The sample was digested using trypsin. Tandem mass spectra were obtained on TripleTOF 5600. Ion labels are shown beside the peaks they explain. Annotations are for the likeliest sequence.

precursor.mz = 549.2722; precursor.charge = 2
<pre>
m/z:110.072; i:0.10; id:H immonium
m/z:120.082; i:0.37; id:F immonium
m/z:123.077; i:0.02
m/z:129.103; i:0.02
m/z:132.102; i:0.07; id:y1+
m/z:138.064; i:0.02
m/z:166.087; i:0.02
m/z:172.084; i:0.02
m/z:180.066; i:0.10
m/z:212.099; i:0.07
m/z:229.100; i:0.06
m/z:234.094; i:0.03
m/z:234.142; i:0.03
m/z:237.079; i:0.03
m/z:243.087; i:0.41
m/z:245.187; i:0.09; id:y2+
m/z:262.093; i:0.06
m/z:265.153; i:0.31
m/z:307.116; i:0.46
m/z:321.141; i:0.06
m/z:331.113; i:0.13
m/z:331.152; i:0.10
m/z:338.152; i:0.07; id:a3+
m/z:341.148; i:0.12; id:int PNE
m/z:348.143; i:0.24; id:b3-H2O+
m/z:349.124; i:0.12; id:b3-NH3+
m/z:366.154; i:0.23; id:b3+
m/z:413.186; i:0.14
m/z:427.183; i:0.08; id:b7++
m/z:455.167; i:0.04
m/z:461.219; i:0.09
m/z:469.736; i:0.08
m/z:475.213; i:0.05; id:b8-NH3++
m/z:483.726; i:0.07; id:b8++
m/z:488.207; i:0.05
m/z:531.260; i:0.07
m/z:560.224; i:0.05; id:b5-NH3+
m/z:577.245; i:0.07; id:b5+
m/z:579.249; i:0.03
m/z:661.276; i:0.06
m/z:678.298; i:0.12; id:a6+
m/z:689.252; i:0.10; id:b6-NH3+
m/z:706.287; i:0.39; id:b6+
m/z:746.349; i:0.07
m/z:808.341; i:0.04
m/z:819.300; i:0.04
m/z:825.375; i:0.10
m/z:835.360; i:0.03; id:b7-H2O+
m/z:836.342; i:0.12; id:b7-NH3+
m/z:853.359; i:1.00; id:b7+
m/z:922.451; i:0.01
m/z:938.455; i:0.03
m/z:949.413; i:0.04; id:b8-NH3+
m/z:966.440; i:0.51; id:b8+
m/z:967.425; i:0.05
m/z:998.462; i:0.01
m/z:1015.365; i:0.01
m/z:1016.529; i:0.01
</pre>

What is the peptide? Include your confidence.
NNHPNEFLL
Chance of being right: 0.98
Next best: none close

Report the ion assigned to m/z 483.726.
m/z 483.726 is labelled b8++, which refers to the first 8 residues (NNHPNEFL), charge 2+.

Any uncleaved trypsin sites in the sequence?
None were missed.

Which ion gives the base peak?
The m/z 853.359 peak is b7+, meaning the first 7 residues (NNHPNEF), charge 1+.

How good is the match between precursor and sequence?
The expected m/z is 549.2724, making the error -0.3 ppm.